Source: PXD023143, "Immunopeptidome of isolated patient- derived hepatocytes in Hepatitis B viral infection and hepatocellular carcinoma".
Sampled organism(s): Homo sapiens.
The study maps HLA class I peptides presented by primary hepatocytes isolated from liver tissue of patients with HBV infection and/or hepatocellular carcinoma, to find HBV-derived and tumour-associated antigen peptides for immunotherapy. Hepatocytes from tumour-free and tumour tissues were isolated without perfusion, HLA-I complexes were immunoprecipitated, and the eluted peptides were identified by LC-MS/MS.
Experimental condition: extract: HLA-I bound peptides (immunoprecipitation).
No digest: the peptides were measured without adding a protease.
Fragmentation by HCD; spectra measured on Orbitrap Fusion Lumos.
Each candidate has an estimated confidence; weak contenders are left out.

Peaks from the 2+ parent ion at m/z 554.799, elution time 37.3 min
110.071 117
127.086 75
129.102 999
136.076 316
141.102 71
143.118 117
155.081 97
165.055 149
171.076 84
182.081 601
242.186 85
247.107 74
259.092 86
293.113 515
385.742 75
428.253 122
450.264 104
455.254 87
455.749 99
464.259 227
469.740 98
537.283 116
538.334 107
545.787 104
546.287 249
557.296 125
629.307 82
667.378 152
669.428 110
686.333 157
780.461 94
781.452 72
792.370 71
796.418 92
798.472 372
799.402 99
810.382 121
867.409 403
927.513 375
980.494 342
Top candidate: KLGKEIEEY - 99%
Modifications: none | Molecular formula: C50H81N11O17 | Calculated mass: 1107.5812 Da | Explained intensity: 61% | Bonds covered: 6 of 8 | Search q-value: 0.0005 | Source protein: Exosome RNA helicase MTR4 (MTREX, P42285) | Species: Homo sapiens | Neutral mass: 1107.583 Da
Assignments:
182.081,y1
810.382,y6
867.409,y7
980.494,y8
242.186,b2
669.428,b6
798.472,b7
927.513,b8
464.259,b8(2+)
293.113,y2-H2O
792.370,y6-H2O
538.334,b5-H2O
780.461,b7-H2O
781.452,b7-NH3
455.254,b8-H2O(2+)
455.749,b8-NH3(2+)
545.787,p-H2O(2+)
546.287,p-NH3(2+)
259.092,int EE
428.253,int LGKE
136.076,immonium Y